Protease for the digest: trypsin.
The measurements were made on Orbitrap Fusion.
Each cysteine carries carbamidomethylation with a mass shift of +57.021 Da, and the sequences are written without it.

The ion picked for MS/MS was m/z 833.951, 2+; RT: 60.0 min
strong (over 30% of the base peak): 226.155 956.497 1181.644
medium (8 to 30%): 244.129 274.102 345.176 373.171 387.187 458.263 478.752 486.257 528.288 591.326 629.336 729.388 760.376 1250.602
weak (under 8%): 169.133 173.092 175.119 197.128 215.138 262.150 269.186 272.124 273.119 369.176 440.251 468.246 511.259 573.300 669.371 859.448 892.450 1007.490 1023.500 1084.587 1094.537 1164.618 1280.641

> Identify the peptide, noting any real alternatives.
LTDGVPKPVMTPQQR
Confidence in the match: firm, 99%
Alternatives: none in contention

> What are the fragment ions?
y1 +R 175.119
y4 +PQQ 528.288
y5 +T 629.336
y6 +M 760.376
y7 +V 859.448
y8 +P 956.497
y8++ 478.752
y9 +K 1084.587
y10 +P 1181.644
y10++ 591.326
y12++ +GV 669.371
b2 +LT 215.138
b4 +DG 387.187
b5 +V 486.257
y4-NH3 511.259
y10-NH3 1164.618
b2-H2O 197.128
b4-H2O 369.176
b5-H2O 468.246
a5 458.263
int. PK 226.155
int. DGV 272.124
int. TDG 274.102
int. TDGV 373.171

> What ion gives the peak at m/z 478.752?
m/z 478.752 is assigned as y8++, that is, the last 8 residues (PVMTPQQR), charge 2+.

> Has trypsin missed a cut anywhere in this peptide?
Missed cleavages: none.